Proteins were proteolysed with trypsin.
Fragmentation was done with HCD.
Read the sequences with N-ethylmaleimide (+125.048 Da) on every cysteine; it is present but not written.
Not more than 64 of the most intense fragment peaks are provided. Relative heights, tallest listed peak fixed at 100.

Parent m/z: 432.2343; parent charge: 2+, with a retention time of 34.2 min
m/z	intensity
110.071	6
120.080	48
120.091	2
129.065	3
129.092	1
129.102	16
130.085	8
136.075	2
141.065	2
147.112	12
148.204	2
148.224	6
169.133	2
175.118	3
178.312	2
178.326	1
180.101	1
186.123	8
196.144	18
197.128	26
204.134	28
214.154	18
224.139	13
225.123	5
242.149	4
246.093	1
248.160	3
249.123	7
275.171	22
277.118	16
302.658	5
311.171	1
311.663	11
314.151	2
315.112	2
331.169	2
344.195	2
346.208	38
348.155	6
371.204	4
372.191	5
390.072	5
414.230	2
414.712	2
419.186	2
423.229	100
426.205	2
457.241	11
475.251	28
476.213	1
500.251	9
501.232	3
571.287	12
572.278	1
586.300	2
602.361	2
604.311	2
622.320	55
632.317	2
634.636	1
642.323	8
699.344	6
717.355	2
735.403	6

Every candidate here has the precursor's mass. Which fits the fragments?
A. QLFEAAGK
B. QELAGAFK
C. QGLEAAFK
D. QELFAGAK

Candidate A, QLFEAAGK. Count the b and y ions that match: 10 for A, 3 for B, 3 for C and 5 for D.

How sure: very high, 99%
Interpreted peaks: 147.112 y1, 204.134 y2, 275.171 y3, 346.208 y4, 475.251 y5, 622.320 y6, 311.663 y6^2, 735.403 y7, 242.149 b2, 717.355 b7, 129.102 y1-H2O, 130.085 y1-NH3, 186.123 y2-H2O, 457.241 y5-H2O, 604.311 y6-H2O, 302.658 y6-H2O^2, 224.139 b2-H2O, 225.123 b2-NH3, 371.204 b3-H2O, 372.191 b3-NH3, 500.251 b4-H2O, 501.232 b4-NH3, 571.287 b5-H2O, 642.323 b6-H2O, 699.344 b7-H2O, 214.154 a2, 423.229 p-H2O^2, 129.065 int. AG, 249.123 int. FE-CO, 277.118 int. FE, 348.155 int. FEA, 120.080 Imm-F